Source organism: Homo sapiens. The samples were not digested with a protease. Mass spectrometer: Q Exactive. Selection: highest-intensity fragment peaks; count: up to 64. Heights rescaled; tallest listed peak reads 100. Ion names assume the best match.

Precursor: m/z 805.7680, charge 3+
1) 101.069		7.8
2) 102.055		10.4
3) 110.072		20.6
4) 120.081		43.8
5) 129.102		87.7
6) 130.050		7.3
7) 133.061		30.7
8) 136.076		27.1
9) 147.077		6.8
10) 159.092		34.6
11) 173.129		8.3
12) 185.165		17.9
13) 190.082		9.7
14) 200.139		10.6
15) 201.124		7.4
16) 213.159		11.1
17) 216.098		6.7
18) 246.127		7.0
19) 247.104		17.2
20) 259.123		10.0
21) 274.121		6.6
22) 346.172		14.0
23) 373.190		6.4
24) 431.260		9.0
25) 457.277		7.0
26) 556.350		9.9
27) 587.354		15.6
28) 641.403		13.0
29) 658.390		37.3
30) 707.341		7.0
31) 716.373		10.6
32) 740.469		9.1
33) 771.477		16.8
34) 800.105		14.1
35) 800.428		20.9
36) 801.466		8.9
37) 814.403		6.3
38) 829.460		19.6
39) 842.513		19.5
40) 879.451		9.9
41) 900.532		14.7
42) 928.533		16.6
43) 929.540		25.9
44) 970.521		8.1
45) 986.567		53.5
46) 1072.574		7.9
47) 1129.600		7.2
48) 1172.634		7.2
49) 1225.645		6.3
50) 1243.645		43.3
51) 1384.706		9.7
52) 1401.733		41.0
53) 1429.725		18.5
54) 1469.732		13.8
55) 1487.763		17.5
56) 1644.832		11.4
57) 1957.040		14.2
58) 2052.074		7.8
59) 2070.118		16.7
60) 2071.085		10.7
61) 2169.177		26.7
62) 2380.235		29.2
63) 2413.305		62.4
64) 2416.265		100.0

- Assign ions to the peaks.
  y1+ 133.061 | y2+ 190.082 | y3+ 247.104 | y4+ 346.172 | y6+ 587.354 | y7+ 658.390 | y8+ 771.477 | y9+ 842.513 | y10+ 929.540 | y11+ 986.567 | y12+ 1172.634 | y16+ 1487.763 | b4+ 457.277 | b5+ 556.350 | b6+ 716.373 | b7+ 829.460 | b8+ 928.533 | b10+ 1072.574 | b11+ 1129.600 | b12+ 1243.645 | b13+ 1429.725 | b16+ 1644.832 | b17++ 879.451 | b19+ 1957.040 | b20+ 2070.118 | b21+ 2169.177 | b12-H2O+ 1225.645 | b14-NH3+ 1469.732 | b16-NH3++ 814.403 | b19-NH3++ 970.521 | b20-H2O+ 2052.074 | a7+ 801.466 | a8+ 900.532 | a13+ 1401.733 | precursor-NH3+++ 800.105 | int. IV-CO 185.165 | int. AK 200.139 | int. IV 213.159 | int. GSA 216.098 | int. C[Carbamidomethyl]I-CO 246.127 | int. C[Carbamidomethyl]I 274.121 | int. VC[Carbamidomethyl]I 373.190 | imm(W) 159.092

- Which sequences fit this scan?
  [Acetyl]-ASKKVC[Carbamidomethyl]IVGSGNWGSAIAKIVGGN
Match probability: 90%

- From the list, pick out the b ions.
  b4, b5, b6, b7, b8, b10, b11, b12, b13, b16, b17, b19, b20 and b21.